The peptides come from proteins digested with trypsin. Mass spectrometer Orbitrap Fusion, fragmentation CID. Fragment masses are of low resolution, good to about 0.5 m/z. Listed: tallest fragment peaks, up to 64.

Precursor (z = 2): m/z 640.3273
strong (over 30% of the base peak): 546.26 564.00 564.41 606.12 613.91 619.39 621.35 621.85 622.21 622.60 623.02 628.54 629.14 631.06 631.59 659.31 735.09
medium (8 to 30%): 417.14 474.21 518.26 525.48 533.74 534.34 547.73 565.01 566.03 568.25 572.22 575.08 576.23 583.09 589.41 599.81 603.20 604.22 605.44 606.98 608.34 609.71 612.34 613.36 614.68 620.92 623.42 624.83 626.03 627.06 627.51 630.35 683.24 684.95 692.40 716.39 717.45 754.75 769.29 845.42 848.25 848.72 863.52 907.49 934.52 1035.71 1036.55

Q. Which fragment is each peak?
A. 417.14: y4, 546.26: y5, 659.31: y6, 907.49: y8, 1035.71: y9, 474.21: b4, 621.35: b5, 863.52: b7, 934.52: b8, 604.22: b5-NH3, 716.39: b6-H2O, 717.45: b6-NH3, 845.42: b7-H2O, 631.59: precursor-H2O^2, 1036.55: y9 M+1

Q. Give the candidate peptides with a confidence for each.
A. MLQTFLEANGR 0.99

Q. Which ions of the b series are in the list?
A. b4, b5, b7 and b8.

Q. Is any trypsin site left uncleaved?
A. No missed sites.